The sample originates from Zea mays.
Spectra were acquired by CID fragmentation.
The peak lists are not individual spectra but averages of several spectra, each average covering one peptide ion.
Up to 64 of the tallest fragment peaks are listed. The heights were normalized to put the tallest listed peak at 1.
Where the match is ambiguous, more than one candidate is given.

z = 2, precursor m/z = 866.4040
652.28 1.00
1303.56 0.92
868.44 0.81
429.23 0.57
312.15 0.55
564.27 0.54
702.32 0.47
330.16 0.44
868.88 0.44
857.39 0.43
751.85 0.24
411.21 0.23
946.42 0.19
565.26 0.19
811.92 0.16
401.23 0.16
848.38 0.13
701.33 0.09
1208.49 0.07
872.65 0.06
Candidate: ETVVPMEGTSHPEYR
ID confidence: 0.90
Modifications: none | Elemental formula: C74H114N20O26S | Calculated monoisotopic mass: 1730.7934 Da | Share of listed intensity explained: 59% | Cleavages seen: 5 of 14 | Order not fixed by the main ion series: E1-V3, P5-E7, G8-S10, P12-R15
Fragment matches: {"652.28": "y11^2+", "1303.56": "y11", "429.23": "b4", "564.27": "y4", "330.16": "b3", "857.39": "prec-H2O^2+", "411.21": "b4-H2O", "946.42": "y8", "401.23": "a4", "701.33": "y5"}